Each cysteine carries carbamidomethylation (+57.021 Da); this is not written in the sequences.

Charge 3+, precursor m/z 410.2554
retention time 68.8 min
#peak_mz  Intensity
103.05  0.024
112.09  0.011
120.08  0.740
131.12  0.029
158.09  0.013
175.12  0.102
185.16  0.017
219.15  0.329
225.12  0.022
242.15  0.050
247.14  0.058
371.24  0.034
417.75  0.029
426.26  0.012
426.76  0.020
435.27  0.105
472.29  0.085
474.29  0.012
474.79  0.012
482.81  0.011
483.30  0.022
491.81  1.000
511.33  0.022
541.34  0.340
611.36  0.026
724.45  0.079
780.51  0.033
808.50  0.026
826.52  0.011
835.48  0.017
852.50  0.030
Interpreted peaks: 175.12: y1 +R, 472.29: y4 +PSL, 371.24: y6^2 +LR, 435.27: y7^2 +Q, 491.81: y8^2 +L, 541.34: y9^2 +V, 247.14: b2 +FV, 158.09: y1-17, 611.36: y5-17, 724.45: y6-17, 852.50: y7-17, 426.26: y7-18^2, 426.76: y7-17^2, 482.81: y8-18^2, 483.30: y8-17^2, 219.15: a2, 242.15: internal-LQ, 511.33: internal-LQLR, 112.09: imm. R-17, 120.08: imm. F
Putative peptide: FVLQLRPSLR
Match probability: 0.99
Modifications: none
Monoisotopic mass: 1227.7452 Da
Error: -0.7 ppm
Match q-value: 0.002
Stretches of unproven order: L5-R6, P7-L9

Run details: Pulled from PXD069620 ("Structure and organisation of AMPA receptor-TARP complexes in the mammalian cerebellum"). Species of origin: Sus scrofa domesticus. Experimental condition: material: cerebellar synaptosome AMPA receptor complexes; treatment: GluA4 nanobody (Nb74) pull-down. Protease used: trypsin. Instrument: Q Exactive Plus, HCD.